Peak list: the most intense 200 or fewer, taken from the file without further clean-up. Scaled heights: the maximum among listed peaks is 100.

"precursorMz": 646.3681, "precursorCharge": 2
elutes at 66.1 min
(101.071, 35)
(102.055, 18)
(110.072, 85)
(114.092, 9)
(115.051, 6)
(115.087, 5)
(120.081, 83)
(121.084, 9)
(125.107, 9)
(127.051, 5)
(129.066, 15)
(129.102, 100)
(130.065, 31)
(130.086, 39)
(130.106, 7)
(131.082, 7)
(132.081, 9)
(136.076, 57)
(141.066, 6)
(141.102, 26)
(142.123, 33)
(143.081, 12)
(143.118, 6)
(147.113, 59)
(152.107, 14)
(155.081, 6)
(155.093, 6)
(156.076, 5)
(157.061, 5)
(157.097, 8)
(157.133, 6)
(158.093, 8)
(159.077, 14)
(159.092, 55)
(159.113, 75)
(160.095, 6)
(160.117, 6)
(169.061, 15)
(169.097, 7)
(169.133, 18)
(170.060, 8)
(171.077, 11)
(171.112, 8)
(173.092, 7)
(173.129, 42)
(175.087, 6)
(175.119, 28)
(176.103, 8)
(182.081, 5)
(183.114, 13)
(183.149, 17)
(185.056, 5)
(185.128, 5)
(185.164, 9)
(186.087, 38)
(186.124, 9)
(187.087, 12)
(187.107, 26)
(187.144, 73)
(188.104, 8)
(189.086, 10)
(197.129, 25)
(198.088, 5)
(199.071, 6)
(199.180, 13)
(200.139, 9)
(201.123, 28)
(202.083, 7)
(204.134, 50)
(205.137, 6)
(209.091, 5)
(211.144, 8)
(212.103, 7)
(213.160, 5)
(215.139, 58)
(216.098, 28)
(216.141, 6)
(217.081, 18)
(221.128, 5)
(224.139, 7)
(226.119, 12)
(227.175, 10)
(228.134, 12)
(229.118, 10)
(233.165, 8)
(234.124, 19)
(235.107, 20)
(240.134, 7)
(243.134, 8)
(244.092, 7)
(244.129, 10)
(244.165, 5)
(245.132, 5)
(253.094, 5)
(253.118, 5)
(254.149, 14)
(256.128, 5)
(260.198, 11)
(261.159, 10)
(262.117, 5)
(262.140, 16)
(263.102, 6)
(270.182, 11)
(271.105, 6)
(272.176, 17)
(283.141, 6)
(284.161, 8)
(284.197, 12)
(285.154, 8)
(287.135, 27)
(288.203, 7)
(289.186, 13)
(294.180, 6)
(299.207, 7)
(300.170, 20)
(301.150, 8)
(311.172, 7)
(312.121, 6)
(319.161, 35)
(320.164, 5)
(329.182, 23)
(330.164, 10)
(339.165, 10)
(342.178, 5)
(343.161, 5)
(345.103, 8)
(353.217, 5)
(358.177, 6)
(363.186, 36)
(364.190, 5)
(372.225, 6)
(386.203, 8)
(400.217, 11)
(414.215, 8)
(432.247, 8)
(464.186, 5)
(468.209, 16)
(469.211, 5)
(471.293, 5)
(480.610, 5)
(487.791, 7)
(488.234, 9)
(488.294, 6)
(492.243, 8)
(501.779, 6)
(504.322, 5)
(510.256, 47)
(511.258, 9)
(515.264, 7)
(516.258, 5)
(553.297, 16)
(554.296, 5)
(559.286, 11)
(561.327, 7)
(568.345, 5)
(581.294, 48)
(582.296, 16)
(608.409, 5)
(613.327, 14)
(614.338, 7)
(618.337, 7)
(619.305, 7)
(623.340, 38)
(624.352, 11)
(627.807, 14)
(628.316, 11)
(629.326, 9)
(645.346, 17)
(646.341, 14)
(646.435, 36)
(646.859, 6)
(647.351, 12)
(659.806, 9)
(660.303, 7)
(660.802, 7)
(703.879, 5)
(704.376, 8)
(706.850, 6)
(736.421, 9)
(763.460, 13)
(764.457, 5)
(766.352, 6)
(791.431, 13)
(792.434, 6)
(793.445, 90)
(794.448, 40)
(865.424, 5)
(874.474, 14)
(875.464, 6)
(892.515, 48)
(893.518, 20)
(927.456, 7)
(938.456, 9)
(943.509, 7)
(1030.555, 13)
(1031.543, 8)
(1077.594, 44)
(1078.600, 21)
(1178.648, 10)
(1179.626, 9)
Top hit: LTGQVGLLFTDK - 99%
Elemental formula: C59H98N14O18 | Share of listed intensity explained: 35% | From protein: Ribosome assembly factor mrt4 (RpLP0-like, Q7K1Q7) | Protein's organism: Drosophila melanogaster | Observed mass: 1290.722 Da | Order not fixed by the main ion series: G3-Q4
Interpreted peaks:
147.113 → y1
262.140 → y2
363.186 → y3
510.256 → y4
623.340 → y5
736.421 → y6
793.445 → y7
892.515 → y8
1077.594 → y10
1178.648 → y11
215.139 → b2
400.217 → b4
129.102 → y1-H2O
130.086 → y1-NH3
244.129 → y2-H2O
492.243 → y4-H2O
501.779 → y9-H2O²⁺
197.129 → b2-H2O
254.149 → b3-H2O
187.144 → a2
244.165 → a3
372.225 → a4
270.182 → VGL internal
284.197 → GLL internal
285.154 → GQV internal
287.135 → TGQ internal
342.178 → GQVG internal
386.203 → TGQV internal
101.071 → imm. Q
120.081 → imm. F
121.084 → imm. F 13C
130.106 → y1-H2O 13C
216.141 → b2 13C
364.190 → y3 13C
511.258 → y4 13C
794.448 → y7 13C
893.518 → y8 13C
1078.600 → y10 13C

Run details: Organism of origin: Drosophila melanogaster. Proteins were cut into peptides with trypsin. Acquisition details: instrument Q Exactive, fragmentation HCD.